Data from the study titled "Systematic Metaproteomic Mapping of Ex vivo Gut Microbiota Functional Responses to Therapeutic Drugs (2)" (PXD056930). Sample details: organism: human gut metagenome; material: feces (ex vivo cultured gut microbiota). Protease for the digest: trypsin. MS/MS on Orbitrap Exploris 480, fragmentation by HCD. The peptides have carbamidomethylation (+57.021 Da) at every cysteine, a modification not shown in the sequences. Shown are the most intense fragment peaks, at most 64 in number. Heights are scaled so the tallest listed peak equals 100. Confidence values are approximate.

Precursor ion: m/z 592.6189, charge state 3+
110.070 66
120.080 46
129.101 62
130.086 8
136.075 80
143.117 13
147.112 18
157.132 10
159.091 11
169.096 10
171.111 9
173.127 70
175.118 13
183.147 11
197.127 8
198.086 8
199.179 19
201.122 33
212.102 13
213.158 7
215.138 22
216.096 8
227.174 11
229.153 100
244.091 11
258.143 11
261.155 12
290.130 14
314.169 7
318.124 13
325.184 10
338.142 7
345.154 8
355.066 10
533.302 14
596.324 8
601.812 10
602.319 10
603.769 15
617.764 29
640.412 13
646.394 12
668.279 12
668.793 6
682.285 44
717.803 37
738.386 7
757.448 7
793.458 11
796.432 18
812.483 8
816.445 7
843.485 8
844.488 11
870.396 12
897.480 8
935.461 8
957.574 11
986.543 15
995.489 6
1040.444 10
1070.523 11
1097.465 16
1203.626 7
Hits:
  KGETFSCMVGHEALPL 85%
Mods: only the fixed ones | Monoisotopic mass: 1774.8382 Da | Error: -1.9 ppm | Explained intensity: 32% | Cleavages seen: 6 of 15 | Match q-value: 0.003 | Peptide ends: one end was not made by the enzyme | Stretches of unproven order: K1-V9, P15-L16
Assignments: 229.153 y2; 110.070 imm. H; 120.080 imm. F; 682.285 b12^2; 717.803 b13^2; 617.764 b11^2; 1097.465 b10; 169.096 b2-17; 1040.444 b9; 338.142 int. HEA; 314.169 int. EAL